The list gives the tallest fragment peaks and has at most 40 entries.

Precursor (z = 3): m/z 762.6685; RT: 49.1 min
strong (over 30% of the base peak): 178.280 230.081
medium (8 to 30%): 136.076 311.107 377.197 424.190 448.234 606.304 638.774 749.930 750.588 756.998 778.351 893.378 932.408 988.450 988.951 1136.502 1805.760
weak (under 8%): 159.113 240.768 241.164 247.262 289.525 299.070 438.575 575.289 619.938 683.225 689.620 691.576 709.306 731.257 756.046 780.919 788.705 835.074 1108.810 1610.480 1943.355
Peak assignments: y3 +AMR at 377.197, y4 +A at 448.234, y6 +SA at 606.304, y8 +GD at 778.351, y9 +D at 893.378, y12 +GSV at 1136.502, y20 2+ at 988.450, b2 +YM(ox) at 311.107, b3 +L at 424.190, b12-H2O 2+ at 638.774, precursor-NH3 3+ at 756.998, immonium Y at 136.076, y20 2+ isotope at 988.951
Best match: YM(ox)LVDGHGNFGSVDGDSAAAMR - 0.90
Calculated monoisotopic mass: 2284.9841 Da
Mass error: -0.2 ppm
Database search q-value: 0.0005
Protein's organism: Bacillus subtilis
Observed mass: 2284.984 Da

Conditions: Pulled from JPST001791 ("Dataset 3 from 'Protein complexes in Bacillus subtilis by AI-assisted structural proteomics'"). Derived from Bacillus subtilis subsp. subtilis str. 168. Sample details: strain: 168; material: cells, soluble proteome; treatment: in-cell crosslinking with DSSO; extract: crosslinked peptides enriched by cation exchange and size exclusion chromatography. Proteolysis: trypsin. The peptides were measured on Orbitrap Fusion Lumos.